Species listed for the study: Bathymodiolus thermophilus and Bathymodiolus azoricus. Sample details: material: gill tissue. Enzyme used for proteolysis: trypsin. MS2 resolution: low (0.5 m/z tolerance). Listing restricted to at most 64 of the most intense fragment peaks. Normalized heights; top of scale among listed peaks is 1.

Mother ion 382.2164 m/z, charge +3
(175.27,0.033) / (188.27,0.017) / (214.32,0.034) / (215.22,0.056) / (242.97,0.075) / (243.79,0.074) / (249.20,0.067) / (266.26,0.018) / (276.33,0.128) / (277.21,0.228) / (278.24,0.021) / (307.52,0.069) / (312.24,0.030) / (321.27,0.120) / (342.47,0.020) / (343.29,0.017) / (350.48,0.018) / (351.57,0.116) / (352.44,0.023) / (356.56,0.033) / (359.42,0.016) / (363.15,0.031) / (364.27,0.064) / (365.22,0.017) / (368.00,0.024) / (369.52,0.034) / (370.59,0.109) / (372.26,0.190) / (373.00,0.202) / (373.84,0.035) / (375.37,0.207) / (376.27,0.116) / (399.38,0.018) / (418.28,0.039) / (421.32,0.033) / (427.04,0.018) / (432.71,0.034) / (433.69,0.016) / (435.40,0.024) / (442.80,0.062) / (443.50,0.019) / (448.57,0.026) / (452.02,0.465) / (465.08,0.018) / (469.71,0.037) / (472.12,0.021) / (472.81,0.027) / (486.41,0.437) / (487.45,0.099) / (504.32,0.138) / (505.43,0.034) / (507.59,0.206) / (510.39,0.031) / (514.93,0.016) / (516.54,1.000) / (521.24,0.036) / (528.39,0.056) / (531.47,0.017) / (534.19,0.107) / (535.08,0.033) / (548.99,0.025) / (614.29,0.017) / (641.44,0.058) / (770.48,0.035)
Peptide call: IERLEEVTR (confidence 99%)
Precursor mass error: +2.3 ppm
Matched intensity: 46%
Bond coverage: 6 of 8
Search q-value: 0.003
Neutral mass: 1143.627 Da
Stretches of unproven order: R3-E5
Fragment ions:
y1 +R: 175.27
y2 +T: 276.33
y3 +V: 375.37
y4 +E: 504.32
y7^2+ +RLE: 452.02
y8^2+ +E: 516.54
b5: 641.44
b5^2+: 321.27
b6 +E: 770.48
b7^2+ +V: 435.40
y8-H2O^2+: 507.59
a2: 215.22
y4 13C: 505.43